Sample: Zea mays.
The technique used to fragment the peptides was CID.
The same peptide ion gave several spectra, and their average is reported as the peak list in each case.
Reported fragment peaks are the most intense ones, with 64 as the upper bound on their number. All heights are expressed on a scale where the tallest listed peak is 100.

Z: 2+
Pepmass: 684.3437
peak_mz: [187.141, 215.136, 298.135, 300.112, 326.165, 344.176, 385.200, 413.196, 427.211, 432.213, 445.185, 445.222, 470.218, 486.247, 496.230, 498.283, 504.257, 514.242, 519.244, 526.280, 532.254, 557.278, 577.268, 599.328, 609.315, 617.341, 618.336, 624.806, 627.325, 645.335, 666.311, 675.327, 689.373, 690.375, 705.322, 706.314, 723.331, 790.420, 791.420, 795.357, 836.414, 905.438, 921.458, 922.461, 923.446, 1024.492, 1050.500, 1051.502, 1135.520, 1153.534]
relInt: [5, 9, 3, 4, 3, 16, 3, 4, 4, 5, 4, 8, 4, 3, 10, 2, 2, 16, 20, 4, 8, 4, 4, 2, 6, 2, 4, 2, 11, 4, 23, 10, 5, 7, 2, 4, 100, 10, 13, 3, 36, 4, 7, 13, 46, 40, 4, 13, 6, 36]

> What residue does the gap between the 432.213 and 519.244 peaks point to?
That is a gap of 87.031, so it matches serine (S) (residue mass 87.032).

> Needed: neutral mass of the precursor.
Computed: 1366.673 Da. Method: (m/z − 1.00728) × 2.

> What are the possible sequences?
TLETSIGFSQER (confident)

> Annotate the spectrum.
y6: 723.33
y8: 923.45
y9: 1024.49
y7: 836.41
y10: 1153.53
y5: 666.31
y4: 519.24
b5-H2O: 514.24
b3: 344.18
b6-H2O: 627.33
parent-H2O++: 675.33
b2: 215.14
b4: 445.22
b5: 532.25
y10-H2O: 1135.52
a2: 187.14
y3: 432.21
y10++: 577.27
b4-H2O: 427.21
b6: 645.34
y8-H2O: 905.44
b3-H2O: 326.17
a6: 617.34
a5: 504.26
y6-H2O: 705.32
y11-H2O++: 624.81

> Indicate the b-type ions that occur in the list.
b2, b3, b4, b5 and b6.

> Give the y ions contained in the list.
y3, y4, y5, y6, y7, y8, y9 and y10.